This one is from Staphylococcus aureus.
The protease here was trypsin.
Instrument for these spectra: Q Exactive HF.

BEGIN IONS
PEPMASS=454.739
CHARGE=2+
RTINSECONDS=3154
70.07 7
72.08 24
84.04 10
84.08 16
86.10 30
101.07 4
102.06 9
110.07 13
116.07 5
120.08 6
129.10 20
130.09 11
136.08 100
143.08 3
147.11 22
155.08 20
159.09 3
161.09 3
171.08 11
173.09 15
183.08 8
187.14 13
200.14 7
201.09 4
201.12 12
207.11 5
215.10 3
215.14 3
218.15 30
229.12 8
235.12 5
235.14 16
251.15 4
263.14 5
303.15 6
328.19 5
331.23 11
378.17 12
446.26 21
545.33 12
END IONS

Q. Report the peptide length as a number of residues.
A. Its length is 8 residues.

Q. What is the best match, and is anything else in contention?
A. EAYVDIAK, 99%

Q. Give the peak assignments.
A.
* 72.08 = Imm-V
* 84.04 = Imm-E-H2O
* 84.08 = Imm-K-NH3
* 86.10 = Imm-L/I
* 102.06 = a1
* 129.10 = y1-H2O
* 130.09 = y1-NH3
* 136.08 = Imm-Y
* 147.11 = y1
* 173.09 = a2
* 183.08 = b2-H2O
* 200.14 = y2-H2O
* 201.09 = b2
* 201.12 = y2-NH3
* 215.10 = int(VD)
* 218.15 = y2
* 229.12 = int(DI)
* 235.14 = int(YV-CO)
* 263.14 = int(YV)
* 328.19 = int(VDI)
* 331.23 = y3
* 378.17 = int(YVD)
* 446.26 = y4
* 545.33 = y5

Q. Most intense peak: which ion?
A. m/z 136.08 is due to Imm-Y, that is, the immonium ion of tyrosine.

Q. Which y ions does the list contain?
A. y1, y2, y3, y4 and y5.